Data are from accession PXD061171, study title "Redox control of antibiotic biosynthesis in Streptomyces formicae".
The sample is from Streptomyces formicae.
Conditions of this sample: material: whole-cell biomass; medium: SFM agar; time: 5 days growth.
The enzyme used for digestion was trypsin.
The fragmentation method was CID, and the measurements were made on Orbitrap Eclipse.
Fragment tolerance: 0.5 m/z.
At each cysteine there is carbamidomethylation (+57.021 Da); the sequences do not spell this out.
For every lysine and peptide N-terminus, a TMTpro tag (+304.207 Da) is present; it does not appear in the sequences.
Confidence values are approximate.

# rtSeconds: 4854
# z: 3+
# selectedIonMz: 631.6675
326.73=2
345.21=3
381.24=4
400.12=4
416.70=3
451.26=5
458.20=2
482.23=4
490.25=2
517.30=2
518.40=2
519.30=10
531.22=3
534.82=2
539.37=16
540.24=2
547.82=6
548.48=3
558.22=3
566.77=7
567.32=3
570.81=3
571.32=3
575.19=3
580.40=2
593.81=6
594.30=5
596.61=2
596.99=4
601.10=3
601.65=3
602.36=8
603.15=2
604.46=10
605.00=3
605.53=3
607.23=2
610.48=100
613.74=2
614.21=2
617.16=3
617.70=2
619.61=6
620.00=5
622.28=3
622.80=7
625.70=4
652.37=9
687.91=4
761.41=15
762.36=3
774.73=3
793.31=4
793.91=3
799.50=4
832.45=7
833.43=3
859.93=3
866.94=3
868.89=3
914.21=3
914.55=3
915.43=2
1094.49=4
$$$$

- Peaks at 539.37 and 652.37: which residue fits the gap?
  It works out to 113.00, which fits leucine or isoleucine (L/I) (residue mass 113.08).

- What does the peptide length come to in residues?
  The peptide is 14 residues long.

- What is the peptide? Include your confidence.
  VDIEAM[+15.9949]DFLGHGLR
Reliability: very strong, 99%

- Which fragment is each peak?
  345.21 y3
482.23 y4
519.30 b2
531.22 y9++
539.37 y5
540.24 y5 iso1
566.77 y10++
604.46 a3
652.37 y6
687.91 y12++
761.41 b4
762.36 b4 iso1
799.50 y7
832.45 b5
833.43 b5 iso1
859.93 b13++
914.55 y8
915.43 y8 iso1
1094.49 b7